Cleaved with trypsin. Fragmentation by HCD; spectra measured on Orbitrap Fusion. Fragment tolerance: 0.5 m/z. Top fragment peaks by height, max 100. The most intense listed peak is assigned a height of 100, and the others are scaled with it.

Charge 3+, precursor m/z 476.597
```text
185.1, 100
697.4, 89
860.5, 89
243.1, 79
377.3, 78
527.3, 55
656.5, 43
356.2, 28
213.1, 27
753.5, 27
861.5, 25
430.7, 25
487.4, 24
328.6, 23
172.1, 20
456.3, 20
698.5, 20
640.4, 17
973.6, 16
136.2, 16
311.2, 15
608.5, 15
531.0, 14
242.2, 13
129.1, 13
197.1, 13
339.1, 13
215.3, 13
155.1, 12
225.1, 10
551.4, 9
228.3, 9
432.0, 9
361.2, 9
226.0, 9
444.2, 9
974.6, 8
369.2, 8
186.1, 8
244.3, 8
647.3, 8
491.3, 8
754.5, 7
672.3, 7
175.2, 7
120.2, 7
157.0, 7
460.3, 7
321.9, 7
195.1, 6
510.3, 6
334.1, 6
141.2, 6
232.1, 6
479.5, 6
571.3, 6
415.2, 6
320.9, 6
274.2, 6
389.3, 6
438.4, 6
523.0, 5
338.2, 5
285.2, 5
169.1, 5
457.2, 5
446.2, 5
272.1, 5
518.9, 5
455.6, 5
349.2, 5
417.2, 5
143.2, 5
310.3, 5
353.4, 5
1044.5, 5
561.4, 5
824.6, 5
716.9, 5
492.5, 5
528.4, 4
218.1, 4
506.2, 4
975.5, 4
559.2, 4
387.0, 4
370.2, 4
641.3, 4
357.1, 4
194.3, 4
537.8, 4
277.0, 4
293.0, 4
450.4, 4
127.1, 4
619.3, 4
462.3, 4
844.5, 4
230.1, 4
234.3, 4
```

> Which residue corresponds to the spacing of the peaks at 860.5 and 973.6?
Measured gap 113.1 versus residue mass 113.1: a match to leucine or isoleucine (L/I).

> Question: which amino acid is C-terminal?
The residue is arginine (R).

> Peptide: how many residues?
14 residues.

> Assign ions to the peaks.
y1 +R	175.2
y3 +HG	369.2
y4 +S	456.3
y5 +A	527.3
y6 +L	640.4
y7 +G	697.4
y8 +Y	860.5
y8 2+	430.7
y9 +I	973.6
y9 2+	487.4
y10 +A	1044.5
y10 2+	523.0
y12 2+ +NG	608.5
b2 +VL	213.1
b5 2+ +NGA	228.3
y5-NH3	510.3
a4	356.2
a2 or y3 2+	185.1
y11 2+ or b6-NH3	551.4
imm. Y	136.2
y4 iso1	457.2
y5 iso1	528.4
y6 iso1	641.3
y7 iso1	698.5
y8 iso1	861.5
y9 iso1	974.6

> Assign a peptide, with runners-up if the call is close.
VLNGAIYGLASHGR (confidence 99%)

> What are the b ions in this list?
b2 and b5.

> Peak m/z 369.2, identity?
m/z 369.2 is due to y3, that is, the last 3 residues (HGR), charge 1+.

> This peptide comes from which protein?
Phytoene desaturase (Phytoene dehydrogenase) (ctrI, A0A2N9ANX6), residues 439 to 452; it is shared, with other genes numbering 1.